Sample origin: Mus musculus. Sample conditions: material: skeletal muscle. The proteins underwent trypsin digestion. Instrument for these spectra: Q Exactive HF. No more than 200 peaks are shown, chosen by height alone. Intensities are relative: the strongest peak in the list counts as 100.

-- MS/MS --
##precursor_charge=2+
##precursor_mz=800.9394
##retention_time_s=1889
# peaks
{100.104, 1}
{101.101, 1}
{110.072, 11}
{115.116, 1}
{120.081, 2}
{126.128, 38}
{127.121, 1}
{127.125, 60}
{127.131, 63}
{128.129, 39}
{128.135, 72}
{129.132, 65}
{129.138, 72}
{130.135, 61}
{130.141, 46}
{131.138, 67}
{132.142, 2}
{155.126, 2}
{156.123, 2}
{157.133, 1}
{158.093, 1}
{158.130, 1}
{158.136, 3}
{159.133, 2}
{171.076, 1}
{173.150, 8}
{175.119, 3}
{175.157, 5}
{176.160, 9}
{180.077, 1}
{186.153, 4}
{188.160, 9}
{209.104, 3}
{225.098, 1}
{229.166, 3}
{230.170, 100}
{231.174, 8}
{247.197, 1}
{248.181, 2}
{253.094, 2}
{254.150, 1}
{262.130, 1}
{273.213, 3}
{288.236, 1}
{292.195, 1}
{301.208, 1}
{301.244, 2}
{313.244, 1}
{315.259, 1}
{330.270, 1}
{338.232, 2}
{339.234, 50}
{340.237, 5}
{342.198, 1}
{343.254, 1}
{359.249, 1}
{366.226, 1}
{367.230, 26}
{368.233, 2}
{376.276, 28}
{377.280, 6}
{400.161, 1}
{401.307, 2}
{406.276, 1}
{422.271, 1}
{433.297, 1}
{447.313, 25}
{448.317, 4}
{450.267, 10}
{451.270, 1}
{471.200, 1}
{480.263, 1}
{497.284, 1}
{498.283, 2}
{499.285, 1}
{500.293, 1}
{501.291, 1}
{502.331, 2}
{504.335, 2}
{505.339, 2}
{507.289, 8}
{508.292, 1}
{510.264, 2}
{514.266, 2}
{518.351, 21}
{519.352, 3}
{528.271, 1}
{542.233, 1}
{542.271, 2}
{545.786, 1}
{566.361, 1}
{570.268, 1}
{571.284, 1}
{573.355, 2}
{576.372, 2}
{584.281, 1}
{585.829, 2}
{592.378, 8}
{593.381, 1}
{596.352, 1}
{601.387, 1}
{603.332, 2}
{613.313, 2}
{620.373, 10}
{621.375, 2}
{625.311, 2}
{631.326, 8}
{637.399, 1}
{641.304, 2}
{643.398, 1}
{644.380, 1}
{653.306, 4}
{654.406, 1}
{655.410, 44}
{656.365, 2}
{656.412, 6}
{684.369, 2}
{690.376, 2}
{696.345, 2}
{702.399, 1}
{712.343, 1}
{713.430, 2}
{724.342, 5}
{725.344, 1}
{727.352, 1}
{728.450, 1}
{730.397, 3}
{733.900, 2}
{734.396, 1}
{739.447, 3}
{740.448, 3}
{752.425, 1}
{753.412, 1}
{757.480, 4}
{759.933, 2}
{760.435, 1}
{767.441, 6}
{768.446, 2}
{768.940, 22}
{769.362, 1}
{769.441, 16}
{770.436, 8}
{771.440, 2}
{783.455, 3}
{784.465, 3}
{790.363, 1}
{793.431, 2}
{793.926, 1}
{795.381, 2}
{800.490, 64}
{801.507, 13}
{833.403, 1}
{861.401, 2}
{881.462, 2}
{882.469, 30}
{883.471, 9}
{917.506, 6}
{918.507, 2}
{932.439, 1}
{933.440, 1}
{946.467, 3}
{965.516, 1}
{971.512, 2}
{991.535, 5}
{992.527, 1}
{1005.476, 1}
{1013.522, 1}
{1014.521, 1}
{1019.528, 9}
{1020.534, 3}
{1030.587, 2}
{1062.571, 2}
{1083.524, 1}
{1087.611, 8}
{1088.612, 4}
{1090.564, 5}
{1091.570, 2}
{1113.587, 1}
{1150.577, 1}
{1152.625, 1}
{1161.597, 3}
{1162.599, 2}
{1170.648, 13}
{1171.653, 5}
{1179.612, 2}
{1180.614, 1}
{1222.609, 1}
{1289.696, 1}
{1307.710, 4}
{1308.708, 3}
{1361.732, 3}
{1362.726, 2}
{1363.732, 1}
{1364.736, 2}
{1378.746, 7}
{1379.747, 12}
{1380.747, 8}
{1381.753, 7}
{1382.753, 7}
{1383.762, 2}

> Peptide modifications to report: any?
Yes, it bears a TMT 6/10/11-plex tag on the N-terminus, oxidation on M2 and a TMT 6/10/11-plex tag on K10.

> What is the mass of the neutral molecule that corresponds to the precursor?
1599.864 Da, i.e. (m/z − 1.00728) × 2.

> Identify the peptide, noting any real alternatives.
[TMT6plex]-HM[Oxidation]GLFDHAAK[TMT6plex] - secure, 99%

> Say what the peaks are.
110.072 [imm H], 120.081 [imm F], 126.128 [reporter], 127.121 [reporter], 127.125 [reporter], 127.131 [reporter], 128.129 [reporter], 128.135 [reporter], 129.132 [reporter], 129.138 [reporter], 130.135 [reporter], 130.141 [reporter], 131.138 [reporter], 132.142 [reporter+i], 230.170 [tag ion], 231.174 [tag ion+i], 339.234 [a1], 340.237 [a1+i], 359.249 [y1-17], 367.230 [b1], 368.233 [b1+i], 376.276 [y1], 377.280 [y1+i], 400.161 [FDH internal], 447.313 [y2], 448.317 [y2+i], 450.267 [b2-64], 451.270 [b2-64+i], 471.200 [FDHA internal], 507.289 [y7-17(2+)], 514.266 [b2], 518.351 [y3], 519.352 [y3+i], 542.271 [b7(2+)], 571.284 [b3], 620.373 [b4-64], 621.375 [b4-64+i], 637.399 [y4-18], 655.410 [y4], 656.412 [y4+i], 684.369 [b4], 752.425 [y5-18], 753.412 [y5-17], 767.441 [b5-64], 768.446 [b5-64+i], 768.940 [p-64(2+)], 769.441 [p-64(2+)+i], 882.469 [b6-64], 883.471 [b6-64+i], 917.506 [y6], 918.507 [y6+i], 946.467 [b6], 1019.528 [b7-64], 1020.534 [b7-64+i], 1030.587 [y7], 1083.524 [b7], 1087.611 [y8], 1088.612 [y8+i], 1090.564 [b8-64], 1091.570 [b8-64+i], 1161.597 [b9-64], 1162.599 [b9-64+i], 1170.648 [y9-64], 1171.653 [y9-64+i]

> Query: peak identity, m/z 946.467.
The peak at m/z 946.467 belongs to b6, i.e. the first 6 residues (HMGLFD), charge 1+.